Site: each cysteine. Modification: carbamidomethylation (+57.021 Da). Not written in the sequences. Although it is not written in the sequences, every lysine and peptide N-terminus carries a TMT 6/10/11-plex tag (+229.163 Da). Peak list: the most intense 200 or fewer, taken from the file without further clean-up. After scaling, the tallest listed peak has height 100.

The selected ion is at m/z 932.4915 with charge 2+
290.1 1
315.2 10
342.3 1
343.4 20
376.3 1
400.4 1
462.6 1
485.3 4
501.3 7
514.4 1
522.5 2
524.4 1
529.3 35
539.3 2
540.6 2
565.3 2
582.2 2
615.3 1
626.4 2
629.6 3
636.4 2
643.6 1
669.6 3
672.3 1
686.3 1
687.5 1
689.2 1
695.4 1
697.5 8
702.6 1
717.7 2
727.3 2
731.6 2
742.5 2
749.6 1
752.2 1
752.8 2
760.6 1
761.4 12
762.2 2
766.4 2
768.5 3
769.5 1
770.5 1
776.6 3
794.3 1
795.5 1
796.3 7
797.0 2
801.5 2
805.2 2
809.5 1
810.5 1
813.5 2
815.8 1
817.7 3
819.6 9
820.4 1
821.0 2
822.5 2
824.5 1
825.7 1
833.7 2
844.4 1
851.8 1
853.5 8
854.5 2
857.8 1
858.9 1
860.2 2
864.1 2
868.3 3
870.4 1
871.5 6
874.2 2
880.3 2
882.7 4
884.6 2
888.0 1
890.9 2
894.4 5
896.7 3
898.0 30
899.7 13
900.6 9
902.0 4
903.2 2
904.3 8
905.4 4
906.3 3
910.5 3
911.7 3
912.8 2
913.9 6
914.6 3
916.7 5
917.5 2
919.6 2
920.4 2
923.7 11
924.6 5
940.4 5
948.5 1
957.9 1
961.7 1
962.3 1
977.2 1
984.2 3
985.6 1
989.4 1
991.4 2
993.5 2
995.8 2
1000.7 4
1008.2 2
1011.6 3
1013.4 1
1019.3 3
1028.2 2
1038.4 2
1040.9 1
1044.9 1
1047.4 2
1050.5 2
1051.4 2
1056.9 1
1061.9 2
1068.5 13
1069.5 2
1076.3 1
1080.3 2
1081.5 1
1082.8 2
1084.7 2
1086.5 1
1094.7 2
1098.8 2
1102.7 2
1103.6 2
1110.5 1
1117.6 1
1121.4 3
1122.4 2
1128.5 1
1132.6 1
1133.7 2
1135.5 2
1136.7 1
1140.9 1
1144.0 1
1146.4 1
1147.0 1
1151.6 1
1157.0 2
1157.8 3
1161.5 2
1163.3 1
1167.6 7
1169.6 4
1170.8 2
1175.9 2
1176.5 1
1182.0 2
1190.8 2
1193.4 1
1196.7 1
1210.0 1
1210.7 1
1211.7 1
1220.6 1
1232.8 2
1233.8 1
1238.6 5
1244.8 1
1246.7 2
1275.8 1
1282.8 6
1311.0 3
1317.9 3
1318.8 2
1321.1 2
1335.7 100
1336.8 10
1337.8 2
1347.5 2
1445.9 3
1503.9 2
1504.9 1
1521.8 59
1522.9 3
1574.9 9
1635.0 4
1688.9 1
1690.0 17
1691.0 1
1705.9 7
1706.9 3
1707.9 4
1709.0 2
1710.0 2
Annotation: a1 (315.2), b1 (343.4), b2 (529.3), y4 (582.2), a4 (669.6), b4 (697.5), y13^2+ (761.4), y6 (766.4), a5 (768.5), y7 (853.5), y7 isotope (854.5), precursor-H2O^2+ (923.7), b6 (924.6), b7-H2O (993.5), b7 (1011.6), y9-H2O (1050.5), y9-H2O isotope (1051.4), y9 (1068.5), y9 isotope (1069.5), y10 (1167.6), b9 (1169.6), b9 isotope (1170.8), y11 (1238.6), b10 (1282.8), y12 (1335.7), y12 isotope (1336.8), b11 (1445.9), y13 (1521.8), y13 isotope (1522.9), b12 (1574.9), b13 (1690.0), b13 isotope (1691.0)
Peptide call: IWPAVQSSALYEDR (0.99)
Calculated monoisotopic mass: 1862.9730 Da
Precursor mass error: -2.4 ppm
Cleavages seen: 13 of 13
From protein: Argininosuccinate synthase (Ass1, P09034)
Position in protein: 73-86
Precursor neutral mass: 1862.968 Da
Specificity: one end was not made by the enzyme
Order not fixed by the main ion series: none

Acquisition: The sample was taken from Rattus norvegicus. The protein sample was treated with trypsin for digestion. Precursors were fragmented using CID; instrument: Orbitrap Fusion Lumos. Fragment masses are of low resolution, good to about 0.5 m/z.